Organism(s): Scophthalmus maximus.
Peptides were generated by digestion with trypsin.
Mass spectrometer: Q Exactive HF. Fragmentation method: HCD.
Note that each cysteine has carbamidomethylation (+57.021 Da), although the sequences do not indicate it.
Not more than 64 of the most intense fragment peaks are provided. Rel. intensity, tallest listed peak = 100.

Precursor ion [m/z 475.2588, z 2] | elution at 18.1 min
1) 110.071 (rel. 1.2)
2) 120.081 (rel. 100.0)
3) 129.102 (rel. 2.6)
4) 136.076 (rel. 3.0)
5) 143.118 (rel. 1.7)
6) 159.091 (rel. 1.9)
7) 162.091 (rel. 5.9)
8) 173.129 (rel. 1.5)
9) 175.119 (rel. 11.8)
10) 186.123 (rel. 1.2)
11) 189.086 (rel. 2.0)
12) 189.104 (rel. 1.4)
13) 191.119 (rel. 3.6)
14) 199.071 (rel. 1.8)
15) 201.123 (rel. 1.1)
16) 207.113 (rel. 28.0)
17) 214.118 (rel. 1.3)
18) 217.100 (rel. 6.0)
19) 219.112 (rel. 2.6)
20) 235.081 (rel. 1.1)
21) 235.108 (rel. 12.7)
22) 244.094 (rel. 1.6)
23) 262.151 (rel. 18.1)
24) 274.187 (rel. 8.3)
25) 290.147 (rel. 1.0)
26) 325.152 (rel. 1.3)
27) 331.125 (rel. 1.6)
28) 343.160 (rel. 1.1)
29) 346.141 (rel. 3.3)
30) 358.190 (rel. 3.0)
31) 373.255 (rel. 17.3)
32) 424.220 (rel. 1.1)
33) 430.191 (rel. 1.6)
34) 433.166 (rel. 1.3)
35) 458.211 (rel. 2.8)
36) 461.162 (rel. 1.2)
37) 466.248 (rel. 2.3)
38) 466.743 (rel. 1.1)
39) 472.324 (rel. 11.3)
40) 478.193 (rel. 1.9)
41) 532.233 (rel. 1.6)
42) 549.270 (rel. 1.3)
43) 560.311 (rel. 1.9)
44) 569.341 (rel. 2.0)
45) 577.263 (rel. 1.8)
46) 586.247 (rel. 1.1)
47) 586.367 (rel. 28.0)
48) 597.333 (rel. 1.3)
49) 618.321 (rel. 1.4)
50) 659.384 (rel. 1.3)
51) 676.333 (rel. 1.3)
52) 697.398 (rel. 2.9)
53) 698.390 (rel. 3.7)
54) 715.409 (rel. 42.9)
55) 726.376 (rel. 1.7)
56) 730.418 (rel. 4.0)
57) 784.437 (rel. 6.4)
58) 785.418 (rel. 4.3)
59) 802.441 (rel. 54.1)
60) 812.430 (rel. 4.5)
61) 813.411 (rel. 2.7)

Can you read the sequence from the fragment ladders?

Converting the precursor at m/z 475.2588 (2+) to neutral mass gives 948.503 Da.

y ladder (C-terminus first), start = water + proton (19.018):
y1 175.119: +156.101 = R
y2 274.187: +99.068 = V
y3 373.255: +99.068 = V
y4 472.324: +99.069 = V
y5 586.367: +114.043 = N
y6 715.409: +129.042 = E
y7 802.441: +87.032 = S
MH+ - last y ion: 147.07 = F

b ions in order from the N-terminus, measured from a proton (1.007):
b2 235.108: +234.101 = perhaps A + Y, or F + S, or H + P (order unknown)
b4 478.193: +243.085 = perhaps D + Q, or E + N, or G + W (order unknown)
b5 577.263: +99.070 = V
b6 676.333: +99.070 = V
Last b ion to whole peptide (MH+, less water): 255.17 = perhaps R + V (order unknown)

The matched peptide reads FSENVVVR and has a calculated mass of 948.503 Da.

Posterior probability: 99%
Peak labels:
175.119 → y1
274.187 → y2
373.255 → y3
472.324 → y4
586.367 → y5
715.409 → y6
802.441 → y7
235.108 → b2
478.193 → b4
577.263 → b5
676.333 → b6
569.341 → y5-NH3
697.398 → y6-H2O
698.390 → y6-NH3
784.437 → y7-H2O
785.418 → y7-NH3
217.100 → b2-H2O
346.141 → b3-H2O
461.162 → b4-NH3
207.113 → a2
549.270 → a5
466.743 → prec-NH3^2+
186.123 → int. NV-CO
214.118 → int. NV
244.094 → int. EN
325.152 → int. ENV-H2O
331.125 → int. SEN
343.160 → int. ENV
430.191 → int. SENV
120.081 → Imm-F